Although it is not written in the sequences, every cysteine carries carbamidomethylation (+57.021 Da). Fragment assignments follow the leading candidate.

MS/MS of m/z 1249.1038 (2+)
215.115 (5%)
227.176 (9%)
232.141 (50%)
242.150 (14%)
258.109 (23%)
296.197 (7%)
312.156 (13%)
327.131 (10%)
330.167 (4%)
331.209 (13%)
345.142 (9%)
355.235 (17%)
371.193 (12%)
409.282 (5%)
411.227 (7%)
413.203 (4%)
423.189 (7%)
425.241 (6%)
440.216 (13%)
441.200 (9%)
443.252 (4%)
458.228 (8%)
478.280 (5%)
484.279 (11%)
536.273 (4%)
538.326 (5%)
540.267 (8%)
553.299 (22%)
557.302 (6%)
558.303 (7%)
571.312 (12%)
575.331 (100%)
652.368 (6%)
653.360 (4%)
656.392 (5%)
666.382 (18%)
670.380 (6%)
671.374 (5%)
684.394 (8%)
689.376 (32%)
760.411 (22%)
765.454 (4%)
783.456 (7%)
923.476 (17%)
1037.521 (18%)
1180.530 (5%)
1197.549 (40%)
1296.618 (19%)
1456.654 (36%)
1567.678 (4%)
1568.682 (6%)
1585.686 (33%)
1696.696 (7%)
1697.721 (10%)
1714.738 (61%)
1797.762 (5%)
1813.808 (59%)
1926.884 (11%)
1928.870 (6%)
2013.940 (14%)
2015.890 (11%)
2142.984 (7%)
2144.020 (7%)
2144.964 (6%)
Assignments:
232.141 → y2
331.209 → y3
478.280 → y4
575.331 → y5
689.376 → y6
760.411 → y7
923.476 → y8
1037.521 → y9
1197.549 → y10
1296.618 → y11
1456.654 → y12
1585.686 → y13
1714.738 → y14
1813.808 → y15
1926.884 → y16
2013.940 → y17
2142.984 → y18
227.176 → b2
355.235 → b3
484.279 → b4
571.312 → b5
684.394 → b6
783.456 → b7
215.115 → y2-NH3
558.303 → y5-NH3
1180.530 → y10-NH3
1567.678 → y13-H2O
1568.682 → y13-NH3
1697.721 → y14-NH3
553.299 → b5-H2O
666.382 → b6-H2O
765.454 → b7-H2O
242.150 → internal-LQ
258.109 → internal-QE
312.156 → internal-ESI-H2O
327.131 → internal-QES-H2O
330.167 → internal-ESI
345.142 → internal-QES
371.193 → internal-LQE
458.228 → internal-LQES
Best hit: ILQESIVEECVCNYANPFVGR 99%
Error: +6.1 ppm; Share of listed intensity explained: 84%; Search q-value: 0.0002; Observed mass: 2496.193 Da

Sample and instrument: The sample material stems from Galleria mellonella. Digestion protease: trypsin. Measured on Q Exactive HF.